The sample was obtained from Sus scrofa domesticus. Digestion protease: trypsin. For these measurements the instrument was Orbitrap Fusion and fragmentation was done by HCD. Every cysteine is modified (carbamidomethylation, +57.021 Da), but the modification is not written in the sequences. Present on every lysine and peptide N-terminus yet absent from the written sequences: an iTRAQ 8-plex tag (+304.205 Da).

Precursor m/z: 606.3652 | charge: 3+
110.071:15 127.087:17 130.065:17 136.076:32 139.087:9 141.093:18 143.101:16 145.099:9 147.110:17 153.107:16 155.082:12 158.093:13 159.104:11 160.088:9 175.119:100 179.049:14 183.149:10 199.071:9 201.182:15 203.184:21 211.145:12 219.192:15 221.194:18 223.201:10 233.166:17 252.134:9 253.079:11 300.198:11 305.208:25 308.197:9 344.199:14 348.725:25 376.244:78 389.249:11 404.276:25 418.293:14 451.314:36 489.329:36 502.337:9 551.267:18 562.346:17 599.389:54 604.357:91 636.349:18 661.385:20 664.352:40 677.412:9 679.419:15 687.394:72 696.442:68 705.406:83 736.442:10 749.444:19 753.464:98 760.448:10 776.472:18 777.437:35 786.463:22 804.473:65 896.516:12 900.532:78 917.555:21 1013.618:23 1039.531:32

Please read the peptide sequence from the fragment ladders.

Precursor (3+) at m/z 606.3652: neutral mass 1816.074 Da.

Stepping through the y ions from the C-terminus, beginning from water plus a proton (19.018):
y1 175.119: +156.101 = R
y3 389.249: +214.130 = possibly L/I + T (order not shown)
y4 502.337: +113.088 = L/I
y5 599.389: +97.052 = P
y6 696.442: +97.053 = P
y7 753.464: +57.022 = G
y8 900.532: +147.068 = F
y9 1013.618: +113.086 = L/I
Delta mass, final y ion to intact peptide (MH+): 803.46 = a gap that this step does not resolve

Beginning at a proton (1.007), read the b ions from the N-terminus:
b1 376.244: +375.237 = A with the terminal +304.21
b2 489.329: +113.085 = L/I
b3 604.357: +115.028 = D
b4 705.406: +101.049 = T
b5 804.473: +99.067 = V
b6 917.555: +113.082 = L/I

So far the sequence reads ALDTVLFGPPL{214.130}R, with masses in place of the unread parts. L = Leu or Ile.

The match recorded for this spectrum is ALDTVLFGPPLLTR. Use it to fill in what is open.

LT accounts for the 214.130 gap (calc. 214.132).
Its calculated mass is 1816.077 Da, and the precursor gives 1816.074.

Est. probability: 0.99
Fragment assignments: 175.119 -> y1 | 389.249 -> y3 | 502.337 -> y4 | 599.389 -> y5 | 300.198 -> y5^2+ | 696.442 -> y6 | 348.725 -> y6^2+ | 753.464 -> y7 | 900.532 -> y8 | 1013.618 -> y9 | 376.244 -> b1 | 489.329 -> b2 | 604.357 -> b3 | 705.406 -> b4 | 804.473 -> b5 | 917.555 -> b6 | 158.093 -> y1-NH3 | 679.419 -> y6-NH3 | 736.442 -> y7-NH3 | 687.394 -> b4-H2O | 786.463 -> b5-H2O | 677.412 -> a4 | 127.087 -> int GP-CO | 155.082 -> int GP | 183.149 -> int PL-CO | 211.145 -> int PL | 252.134 -> int GPP | 308.197 -> int PPL